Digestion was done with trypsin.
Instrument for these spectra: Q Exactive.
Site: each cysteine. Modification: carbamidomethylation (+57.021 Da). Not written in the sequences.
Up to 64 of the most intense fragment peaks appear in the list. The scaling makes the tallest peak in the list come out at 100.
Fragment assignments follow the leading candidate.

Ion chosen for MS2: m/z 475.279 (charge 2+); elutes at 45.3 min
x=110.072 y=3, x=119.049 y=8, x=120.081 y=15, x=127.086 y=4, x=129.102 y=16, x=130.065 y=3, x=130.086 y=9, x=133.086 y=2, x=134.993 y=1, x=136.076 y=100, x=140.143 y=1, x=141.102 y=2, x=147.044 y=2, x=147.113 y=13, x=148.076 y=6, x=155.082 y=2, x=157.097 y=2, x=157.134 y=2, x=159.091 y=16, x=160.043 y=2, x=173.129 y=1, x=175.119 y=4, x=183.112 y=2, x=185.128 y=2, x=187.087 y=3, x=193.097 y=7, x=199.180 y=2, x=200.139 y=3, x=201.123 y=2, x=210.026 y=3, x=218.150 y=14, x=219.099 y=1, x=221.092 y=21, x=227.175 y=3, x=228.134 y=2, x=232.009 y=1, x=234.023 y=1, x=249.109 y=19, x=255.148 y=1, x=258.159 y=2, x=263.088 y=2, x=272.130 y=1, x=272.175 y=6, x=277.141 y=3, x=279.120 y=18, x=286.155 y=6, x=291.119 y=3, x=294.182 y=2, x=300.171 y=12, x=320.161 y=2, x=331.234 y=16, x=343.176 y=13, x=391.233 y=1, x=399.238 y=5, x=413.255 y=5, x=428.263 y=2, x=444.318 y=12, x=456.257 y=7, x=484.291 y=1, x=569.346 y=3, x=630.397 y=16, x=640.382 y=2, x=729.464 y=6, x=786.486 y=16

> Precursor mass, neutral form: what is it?
948.543 Da, found by subtracting 1.00728 from the m/z and multiplying the difference by 2.

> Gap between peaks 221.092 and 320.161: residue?
Here the gap is 99.069, a match for valine (V) with its residue mass of 99.068.

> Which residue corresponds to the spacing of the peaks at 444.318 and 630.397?
The spacing of 186.079 matches tryptophan (W), whose residue mass is 186.079.

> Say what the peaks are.
| m/z | ion |
|---|---|
| 129.102 | y(1)-H2O |
| 130.086 | y(1)-NH3 |
| 136.076 | imm. Y |
| 147.113 | y(1) |
| 157.097 | int GV |
| 157.134 | int LA-CO |
| 159.091 | imm. W |
| 185.128 | int LA |
| 193.097 | a(2) |
| 199.180 | int LL-CO |
| 200.139 | y(2)-H2O |
| 201.123 | y(2)-NH3 |
| 218.150 | y(2) |
| 221.092 | b(2) |
| 227.175 | int LL |
| 258.159 | int VW-CO |
| 272.175 | int WL-CO |
| 286.155 | int VW |
| 300.171 | int WL |
| 320.161 | b(3) |
| 331.234 | y(3) |
| 343.176 | int GVW |
| 399.238 | int VWL |
| 413.255 | int WLL |
| 444.318 | y(4) |
| 456.257 | int GVWL |
| 484.291 | int WLLA |
| 630.397 | y(5) |
| 729.464 | y(6) |
| 786.486 | y(7) |

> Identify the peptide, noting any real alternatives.
YGVWLLAK (near certain, 99%)

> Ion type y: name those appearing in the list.
y1, y2, y3, y4, y5, y6 and y7.